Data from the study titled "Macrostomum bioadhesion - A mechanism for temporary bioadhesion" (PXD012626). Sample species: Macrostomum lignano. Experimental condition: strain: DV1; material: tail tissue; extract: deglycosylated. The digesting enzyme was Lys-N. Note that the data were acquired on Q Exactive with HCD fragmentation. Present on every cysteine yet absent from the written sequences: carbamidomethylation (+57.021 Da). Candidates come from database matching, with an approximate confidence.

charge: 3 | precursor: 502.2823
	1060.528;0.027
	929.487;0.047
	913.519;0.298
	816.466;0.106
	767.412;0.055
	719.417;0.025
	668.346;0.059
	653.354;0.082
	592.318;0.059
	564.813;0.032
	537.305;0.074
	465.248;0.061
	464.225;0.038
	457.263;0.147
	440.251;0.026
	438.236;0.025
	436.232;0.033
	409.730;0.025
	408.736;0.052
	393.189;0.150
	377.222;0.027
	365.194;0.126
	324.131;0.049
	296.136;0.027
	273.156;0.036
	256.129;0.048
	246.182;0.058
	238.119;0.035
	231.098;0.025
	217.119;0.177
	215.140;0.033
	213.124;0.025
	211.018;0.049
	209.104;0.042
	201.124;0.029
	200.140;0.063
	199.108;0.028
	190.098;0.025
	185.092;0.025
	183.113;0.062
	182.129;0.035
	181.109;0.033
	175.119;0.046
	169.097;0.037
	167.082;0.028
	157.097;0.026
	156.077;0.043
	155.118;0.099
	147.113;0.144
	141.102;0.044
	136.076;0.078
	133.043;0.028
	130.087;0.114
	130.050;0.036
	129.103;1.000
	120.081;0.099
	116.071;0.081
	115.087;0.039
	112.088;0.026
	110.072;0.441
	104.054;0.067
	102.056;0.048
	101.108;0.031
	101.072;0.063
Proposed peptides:
1. KAPSAHPPTLQMVK, probability 99%
Chemical formula: C67H113N19O18S | Monoisotopic mass: 1503.8232 Da | Explained intensity: 66% | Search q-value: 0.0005 | Termini: one end was not made by the enzyme | Stretches of unproven order: K1-A2, P3-H6, T9-Q11
Assignments:
  101.072 imm(Q)
  101.108 a(1)
  104.054 imm(M)
  110.072 imm(H)
  129.103 y(1)-18
  130.087 y(1)-17
  147.113 y(1)
  182.129 b(2)-18
  183.113 b(2)-17
  200.140 b(2)
  238.119 int(APS-18)
  246.182 y(2)
  256.129 int(APS)
  296.136 int(SAH)
  377.222 y(3)
  393.189 int(PSAH)
  408.736 y(7)^2
  438.236 b(5)-17
  440.251 int(PTLQ)
  457.263 y(8)^2
  537.305 int(PPTLQ)
  564.813 b(11)^2
  592.318 b(6)
  653.354 y(12)^2
  668.346 int(PPTLQM)
  719.417 y(6)
  816.466 y(7)
  913.519 y(8)